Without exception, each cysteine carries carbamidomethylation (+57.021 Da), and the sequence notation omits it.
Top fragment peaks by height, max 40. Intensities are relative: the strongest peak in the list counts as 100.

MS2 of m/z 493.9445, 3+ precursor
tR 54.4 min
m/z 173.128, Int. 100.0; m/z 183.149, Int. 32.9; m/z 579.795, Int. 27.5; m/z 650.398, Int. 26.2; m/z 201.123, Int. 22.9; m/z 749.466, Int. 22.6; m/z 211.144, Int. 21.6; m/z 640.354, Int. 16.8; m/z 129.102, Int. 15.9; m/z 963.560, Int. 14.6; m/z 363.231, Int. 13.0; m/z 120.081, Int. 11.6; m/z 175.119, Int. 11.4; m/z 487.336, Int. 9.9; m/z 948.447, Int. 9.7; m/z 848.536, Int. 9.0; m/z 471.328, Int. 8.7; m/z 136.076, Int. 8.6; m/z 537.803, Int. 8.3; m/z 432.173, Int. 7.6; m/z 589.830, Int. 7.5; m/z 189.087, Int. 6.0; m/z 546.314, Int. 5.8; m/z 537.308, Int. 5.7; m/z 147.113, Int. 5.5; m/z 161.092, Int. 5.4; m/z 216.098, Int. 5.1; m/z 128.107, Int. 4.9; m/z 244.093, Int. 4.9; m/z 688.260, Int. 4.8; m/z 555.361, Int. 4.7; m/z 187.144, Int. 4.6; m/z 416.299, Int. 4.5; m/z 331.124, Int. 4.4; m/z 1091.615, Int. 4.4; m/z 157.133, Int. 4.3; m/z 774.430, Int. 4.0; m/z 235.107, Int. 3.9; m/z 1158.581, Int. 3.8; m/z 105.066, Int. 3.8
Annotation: 175.119 (y_1), 416.299 (y_3), 487.336 (y_4), 650.398 (y_5), 749.466 (y_6), 848.536 (y_7), 963.560 (y_8), 1091.615 (y_9), 546.314 (y_9++), 589.830 (y_10++), 640.354 (y_11++), 201.123 (b_2), 537.308 (y_9-H2O++), 537.803 (y_9-NH3++), 173.128 (a_2), 161.092 (internal TS-CO), 189.087 (internal TS), 216.098 (internal SQ), 235.107 (internal YA), 244.093 (internal QD), 331.124 (internal SQD), 432.173 (internal TSQD), 136.076 (imm(Y))
Call: TVTSQDVVYALKR, high
PTMs: none
Intensity explained: 63%
Cleavages seen: 10 of 12
Protein match: Histone H4 (GL50803_00135002, A8BUJ9)
Protein positions: 77-89
Taxon: Giardia intestinalis
Order not fixed by the main ion series: T1-V2, L11-K12

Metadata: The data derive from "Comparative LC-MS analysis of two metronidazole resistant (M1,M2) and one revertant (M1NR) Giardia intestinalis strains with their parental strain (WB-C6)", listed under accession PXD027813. organism=Giardia lamblia ATCC 50803. Sample conditions: material: trophozoite cells; medium: TYI-S-33; strain: WB-C6; genotype: parental, metronidazole sensitive. Cleaved with trypsin. Run on Q Exactive Plus, fragmented with HCD.